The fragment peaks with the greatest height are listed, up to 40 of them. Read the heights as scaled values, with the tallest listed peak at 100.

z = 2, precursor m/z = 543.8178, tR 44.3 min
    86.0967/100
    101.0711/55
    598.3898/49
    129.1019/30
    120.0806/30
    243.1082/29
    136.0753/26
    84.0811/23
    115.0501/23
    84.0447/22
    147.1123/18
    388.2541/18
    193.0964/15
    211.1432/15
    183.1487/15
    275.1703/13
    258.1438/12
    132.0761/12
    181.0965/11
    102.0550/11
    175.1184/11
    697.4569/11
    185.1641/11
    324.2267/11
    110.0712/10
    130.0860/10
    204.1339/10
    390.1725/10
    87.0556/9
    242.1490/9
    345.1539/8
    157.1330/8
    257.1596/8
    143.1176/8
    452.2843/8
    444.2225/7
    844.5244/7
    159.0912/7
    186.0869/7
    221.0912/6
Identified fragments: 86.10 is immonium L/I, 101.07 is immonium Q, 598.39 is y5, 129.10 is y1-H2O, 120.08 is immonium F, 243.11 is b3, 84.08 is immonium K-NH3, 115.05 is b2, 84.04 is immonium Q-NH3, 147.11 is y1, 388.25 is y3, 211.14 is internal-PI, 183.15 is internal-PI-CO, 275.17 is y2, 258.14 is y2-NH3, 697.46 is y6, 324.23 is internal-PIL, 130.09 is y1-NH3, 390.17 is b4, 87.06 is a2, 242.15 is internal-LQ, 257.16 is y2-H2O, 452.28 is internal-PILQ, 844.52 is y7, 186.09 is internal-GQ
Peptide: GGQFVPILQK
Conf.: 99%
Molecular formula: C51H83N13O13
Matched intensity: 77%
Bond coverage: 7 of 9
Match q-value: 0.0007
Organism: Phaeodactylum tricornutum
Residues whose order the peaks leave open: P6-I7

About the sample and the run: The sample was obtained from Phaeodactylum tricornutum. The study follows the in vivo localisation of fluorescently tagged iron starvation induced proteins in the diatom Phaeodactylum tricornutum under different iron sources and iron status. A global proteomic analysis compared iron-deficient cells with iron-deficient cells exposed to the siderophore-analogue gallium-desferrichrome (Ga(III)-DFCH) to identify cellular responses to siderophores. Conditions of this sample: material: cells. Proteins were digested with trypsin. Instrument = Q Exactive Plus.